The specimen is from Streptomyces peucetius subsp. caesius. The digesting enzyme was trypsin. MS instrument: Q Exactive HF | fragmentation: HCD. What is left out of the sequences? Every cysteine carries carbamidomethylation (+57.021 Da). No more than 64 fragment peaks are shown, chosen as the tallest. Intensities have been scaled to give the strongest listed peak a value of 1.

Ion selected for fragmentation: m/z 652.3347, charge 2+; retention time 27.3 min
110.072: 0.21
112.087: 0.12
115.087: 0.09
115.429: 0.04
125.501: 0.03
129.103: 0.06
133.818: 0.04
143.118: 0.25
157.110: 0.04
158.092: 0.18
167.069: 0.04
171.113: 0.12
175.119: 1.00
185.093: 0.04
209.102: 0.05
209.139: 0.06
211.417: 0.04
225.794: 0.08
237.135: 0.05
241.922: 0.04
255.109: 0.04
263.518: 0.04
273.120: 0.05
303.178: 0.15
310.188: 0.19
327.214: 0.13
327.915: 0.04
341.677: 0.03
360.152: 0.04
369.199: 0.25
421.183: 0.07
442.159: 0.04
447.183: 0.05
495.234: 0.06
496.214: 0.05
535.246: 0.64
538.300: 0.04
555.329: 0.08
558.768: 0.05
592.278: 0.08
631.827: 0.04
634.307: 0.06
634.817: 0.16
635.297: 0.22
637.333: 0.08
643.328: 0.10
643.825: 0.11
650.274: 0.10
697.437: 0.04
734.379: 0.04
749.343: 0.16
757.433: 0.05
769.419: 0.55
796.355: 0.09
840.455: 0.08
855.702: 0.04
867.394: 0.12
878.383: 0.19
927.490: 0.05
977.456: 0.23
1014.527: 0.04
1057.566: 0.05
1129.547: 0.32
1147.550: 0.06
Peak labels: y1 +R (175.119), y5 (535.246), y6 +D (650.274), y7 +V (749.343), y8 +E (878.383), y9 +V (977.456), b2 +GL (171.113), b3 +R (327.214), b5 +VE (555.329), b7 +VD (769.419), b8 +A (840.455), b9 +S (927.490), b10 +S (1014.527), b11 +D (1129.547), y1-18 (157.110), y1-17 (158.092), y2-17 (273.120), y3-17 (360.152), y4-17 (447.183), y10-17^2 (558.768), b3-17 (310.188), b5-17 (538.300), a2 (143.118), p-18^2 (643.328), p-17^2 (643.825), immonium R-17 (112.087)
Call: GLRVEVDASSDR
Est. probability: 99%
Modifications: none
Molecular formula: C52H90N18O21
Theoretical neutral mass: 1302.6528 Da
Matched intensity: 64%
Cleavages seen: 10 of 11
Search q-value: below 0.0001
Precursor neutral mass: 1302.655 Da
Order not shown by the fragments: G1-L2